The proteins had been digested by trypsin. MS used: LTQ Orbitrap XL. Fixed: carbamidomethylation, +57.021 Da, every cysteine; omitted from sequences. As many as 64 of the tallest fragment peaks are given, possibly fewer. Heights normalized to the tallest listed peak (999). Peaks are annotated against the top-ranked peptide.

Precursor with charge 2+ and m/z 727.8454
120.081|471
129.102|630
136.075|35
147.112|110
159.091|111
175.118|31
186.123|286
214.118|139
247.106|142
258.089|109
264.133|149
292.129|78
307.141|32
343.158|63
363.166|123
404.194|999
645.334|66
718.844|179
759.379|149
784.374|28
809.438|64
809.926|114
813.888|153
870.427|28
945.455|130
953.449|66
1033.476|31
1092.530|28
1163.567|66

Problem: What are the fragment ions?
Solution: 147.11 y1, 307.14 y2, 404.19 y3, 645.33 y6, 759.38 y7, 945.46 y8, 1092.53 y9, 1163.57 y10, 292.13 b2, 363.17 b3, 129.10 y1-18, 1033.48 b9-18, 264.13 a2, 718.84 p-18^2, 258.09 PC internal, 120.08 immonium F, 136.08 immonium Y, 159.09 immonium W

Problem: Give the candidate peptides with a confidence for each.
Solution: QYAFWNGALPCK
Confidence: 0.99